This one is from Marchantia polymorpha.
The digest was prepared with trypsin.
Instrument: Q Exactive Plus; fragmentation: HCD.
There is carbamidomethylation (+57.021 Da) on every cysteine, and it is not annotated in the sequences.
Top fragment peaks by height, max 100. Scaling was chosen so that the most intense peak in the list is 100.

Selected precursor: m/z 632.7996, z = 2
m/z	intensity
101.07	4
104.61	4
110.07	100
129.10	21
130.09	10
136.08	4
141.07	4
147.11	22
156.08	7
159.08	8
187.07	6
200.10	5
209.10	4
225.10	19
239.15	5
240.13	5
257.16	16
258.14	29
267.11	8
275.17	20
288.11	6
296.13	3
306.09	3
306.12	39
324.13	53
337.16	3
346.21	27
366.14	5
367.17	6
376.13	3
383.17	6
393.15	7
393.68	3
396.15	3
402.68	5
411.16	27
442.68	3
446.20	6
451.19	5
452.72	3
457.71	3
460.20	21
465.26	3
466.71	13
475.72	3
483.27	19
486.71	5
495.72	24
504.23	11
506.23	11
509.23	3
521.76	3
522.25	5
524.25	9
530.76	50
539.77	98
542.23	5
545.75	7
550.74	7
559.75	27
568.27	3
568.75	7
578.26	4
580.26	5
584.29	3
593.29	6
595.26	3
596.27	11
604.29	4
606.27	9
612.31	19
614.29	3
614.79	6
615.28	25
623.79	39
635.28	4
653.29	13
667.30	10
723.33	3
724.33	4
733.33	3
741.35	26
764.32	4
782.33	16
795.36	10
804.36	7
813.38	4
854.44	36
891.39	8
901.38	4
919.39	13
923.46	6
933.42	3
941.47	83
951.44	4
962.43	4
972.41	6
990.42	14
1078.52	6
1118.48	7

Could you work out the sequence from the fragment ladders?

With a charge of 2+, the precursor at m/z 632.7996 amounts to 1263.585 Da as a neutral molecule.

y series read C-terminus first; origin at water plus a proton (19.018):
y1 147.11: +128.09 = K
y2 275.17: +128.06 = Q
y3 346.21: +71.04 = A
y4 483.27: +137.06 = H
y5 612.31: +129.04 = E
y6 741.35: +129.04 = E
y7 854.44: +113.09 = L/I
y8 941.47: +87.03 = S
y9 1078.52: +137.05 = H
From the last y ion to the intact peptide (MH+): 186.07 = tentatively W, or A + D, or E + G, order unknown

b ladder, read from the N-terminal end, beginning with a proton (1.007):
b(n) 187.07: +186.06 = tentatively W, or A + D, or E + G, order unknown
b(n) 324.13: +137.06 = H
b(n) 411.16: +87.03 = S
b(n) 524.25: +113.09 = L/I
b(n) 653.29: +129.04 = E
b(n) 782.33: +129.04 = E
b(n) 919.39: +137.06 = H
b(n) 990.42: +71.03 = A
b(n) 1118.48: +128.06 = Q
From the final b ion to the whole peptide (MH+ minus water): 128.10 = K

Reading, N- to C-terminus: <186.06>HSLEEHAQK (unresolved stretches are given as masses). L stands for leucine or isoleucine, which have the same mass.

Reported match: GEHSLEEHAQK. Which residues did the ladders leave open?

The gap of 186.06 is GE, calculated 186.064.
Its calculated mass is 1263.584 Da, and the precursor gives 1263.585.

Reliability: 0.99
Fragment assignments: 147.11 y1 | 275.17 y2 | 346.21 y3 | 483.27 y4 | 612.31 y5 | 741.35 y6 | 854.44 y7 | 941.47 y8 | 1078.52 y9 | 539.77 y9²⁺ | 604.29 y10²⁺ | 187.07 b2 | 324.13 b3 | 411.16 b4 | 524.25 b5 | 653.29 b6 | 782.33 b7 | 919.39 b8 | 460.20 b8²⁺ | 990.42 b9 | 495.72 b9²⁺ | 1118.48 b10 | 559.75 b10²⁺ | 129.10 y1-H2O | 130.09 y1-NH3 | 257.16 y2-H2O | 258.14 y2-NH3 | 465.26 y4-H2O | 923.46 y8-H2O | 530.76 y9-H2O²⁺ | 306.12 b3-H2O | 393.15 b4-H2O | 506.23 b5-H2O | 635.28 b6-H2O | 764.32 b7-H2O | 901.38 b8-H2O | 451.19 b8-H2O²⁺ | 972.41 b9-H2O | 486.71 b9-H2O²⁺ | 550.74 b10-H2O²⁺ | 159.08 a2 | 296.13 a3 | 383.17 a4 | 891.39 a8 | 962.43 a9 | 623.79 precursor-H2O²⁺ | 200.10 internal AQ | 209.10 internal HA | 225.10 internal HS | 267.11 internal EH | 337.16 internal HAQ | 396.15 internal EEH | 101.07 imm(Q) | 110.07 imm(H)